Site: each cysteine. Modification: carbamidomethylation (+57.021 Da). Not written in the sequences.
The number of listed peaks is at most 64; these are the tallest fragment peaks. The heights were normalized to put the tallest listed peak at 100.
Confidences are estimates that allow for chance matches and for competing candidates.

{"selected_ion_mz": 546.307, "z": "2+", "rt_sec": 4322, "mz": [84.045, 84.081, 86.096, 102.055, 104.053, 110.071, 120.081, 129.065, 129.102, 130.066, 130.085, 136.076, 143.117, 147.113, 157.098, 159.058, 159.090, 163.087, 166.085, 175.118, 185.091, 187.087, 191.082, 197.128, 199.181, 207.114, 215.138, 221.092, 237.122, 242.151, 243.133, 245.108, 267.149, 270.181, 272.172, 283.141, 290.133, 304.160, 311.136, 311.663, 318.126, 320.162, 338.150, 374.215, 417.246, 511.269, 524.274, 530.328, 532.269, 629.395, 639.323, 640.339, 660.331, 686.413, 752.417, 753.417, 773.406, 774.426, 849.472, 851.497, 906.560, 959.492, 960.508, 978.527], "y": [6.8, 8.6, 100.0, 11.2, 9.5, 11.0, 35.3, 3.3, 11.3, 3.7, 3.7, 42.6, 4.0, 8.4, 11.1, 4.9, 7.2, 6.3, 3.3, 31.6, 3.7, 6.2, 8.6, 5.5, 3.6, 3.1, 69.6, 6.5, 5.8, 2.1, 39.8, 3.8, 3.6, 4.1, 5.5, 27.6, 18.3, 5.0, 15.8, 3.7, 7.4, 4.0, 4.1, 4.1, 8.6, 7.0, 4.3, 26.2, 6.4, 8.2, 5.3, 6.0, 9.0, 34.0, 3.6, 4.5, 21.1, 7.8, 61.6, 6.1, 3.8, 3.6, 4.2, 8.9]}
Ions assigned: 84.045 is immonium E-H2O; 86.096 is immonium L/I; 102.055 is immonium E; 129.102 is internal GV-CO; 136.076 is immonium Y; 157.098 is internal GV; 175.118 is y1; 215.138 is a2; 221.092 is internal YG; 243.133 is b2; 270.181 is internal GVL; 304.160 is y2; 417.246 is y3; 530.328 is y4; 629.395 is y5; 686.413 is y6; 849.472 is y7; 960.508 is y8-H2O; 978.527 is y8
Sequence: LEYGVLLER
Certainty: 0.99
PTMs: none; Backbone bonds with an ion: 8 of 8; Order taken from the database: none

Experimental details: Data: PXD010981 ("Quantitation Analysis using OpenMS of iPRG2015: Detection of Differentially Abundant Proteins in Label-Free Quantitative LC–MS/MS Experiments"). The sample material stems from Saccharomyces cerevisiae. Experimental condition: strain: S288c (ATCC 204508); material: tryptic digest of whole cells with spiked-in protein digests; spike-in mixture: sample 1. Proteolysis was carried out with trypsin. Run on Q Exactive, fragmented with HCD.